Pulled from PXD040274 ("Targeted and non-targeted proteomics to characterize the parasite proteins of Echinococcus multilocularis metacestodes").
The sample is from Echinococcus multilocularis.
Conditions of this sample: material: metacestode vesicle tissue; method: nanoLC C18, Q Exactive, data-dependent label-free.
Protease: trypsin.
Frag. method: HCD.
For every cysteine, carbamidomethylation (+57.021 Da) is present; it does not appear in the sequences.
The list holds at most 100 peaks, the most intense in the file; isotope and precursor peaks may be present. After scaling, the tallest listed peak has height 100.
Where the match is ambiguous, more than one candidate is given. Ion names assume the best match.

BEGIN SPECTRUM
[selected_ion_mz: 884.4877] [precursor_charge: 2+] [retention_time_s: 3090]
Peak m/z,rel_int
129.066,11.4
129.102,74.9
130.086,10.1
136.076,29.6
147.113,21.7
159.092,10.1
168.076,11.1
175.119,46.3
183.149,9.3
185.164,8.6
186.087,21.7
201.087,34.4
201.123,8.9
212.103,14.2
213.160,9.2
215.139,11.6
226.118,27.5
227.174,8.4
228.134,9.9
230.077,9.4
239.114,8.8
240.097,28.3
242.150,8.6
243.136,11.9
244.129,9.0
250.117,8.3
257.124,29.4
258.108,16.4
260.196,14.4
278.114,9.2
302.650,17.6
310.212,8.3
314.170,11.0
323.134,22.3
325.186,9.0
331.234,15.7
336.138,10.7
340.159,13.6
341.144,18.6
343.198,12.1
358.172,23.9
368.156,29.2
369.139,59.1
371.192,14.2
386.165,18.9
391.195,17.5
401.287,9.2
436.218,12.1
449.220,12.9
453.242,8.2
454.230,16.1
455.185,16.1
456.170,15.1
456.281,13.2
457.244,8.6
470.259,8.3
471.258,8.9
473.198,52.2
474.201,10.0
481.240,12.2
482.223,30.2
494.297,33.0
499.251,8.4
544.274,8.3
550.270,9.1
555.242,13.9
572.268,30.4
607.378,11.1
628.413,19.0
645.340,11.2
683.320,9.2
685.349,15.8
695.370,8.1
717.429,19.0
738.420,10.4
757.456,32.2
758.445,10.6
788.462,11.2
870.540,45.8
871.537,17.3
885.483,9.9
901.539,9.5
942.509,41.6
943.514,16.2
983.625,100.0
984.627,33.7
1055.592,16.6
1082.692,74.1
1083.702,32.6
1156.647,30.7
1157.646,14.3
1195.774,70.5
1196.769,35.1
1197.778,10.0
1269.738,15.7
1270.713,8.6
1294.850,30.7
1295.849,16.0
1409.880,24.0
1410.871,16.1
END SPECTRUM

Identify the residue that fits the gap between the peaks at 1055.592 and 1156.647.
The peaks are 101.055 apart, matching threonine (T) with residue mass 101.048.

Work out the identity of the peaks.
147.113 y(1), 260.196 y(2), 331.234 y(3), 494.297 y(4), 607.378 y(5), 738.420 y(6), 942.509 y(8), 1055.592 y(9), 1156.647 y(10), 186.087 b(2), 257.124 b(3), 386.165 b(4), 499.251 b(5), 129.102 y(1)-H2O, 130.086 y(1)-NH3, 168.076 b(2)-H2O, 239.114 b(3)-H2O, 240.097 b(3)-NH3, 368.156 b(4)-H2O, 369.139 b(4)-NH3, 481.240 b(5)-H2O, 482.223 b(5)-NH3, 695.370 b(7)-H2O, 358.172 a(4), 471.258 a(5), 258.108 internal GAE, 314.170 internal AEL, 336.138 internal GFM, 371.192 internal GAEL, 449.220 internal IGFM, 136.076 imm Y, 943.514 y(8)+i, 1157.646 y(10)+i

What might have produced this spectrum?
QGAELLTIGFMIYALK [confident, 99%]
Looks chimeric with: NYIVFNDDIQGSAAAVALAGLISATR, charge 3, m/z 884.13; its peaks: 175.119 y(1), 278.114 b(2), 391.195 b(3), 717.429 y(7), 788.462 y(8), 901.539 y(9)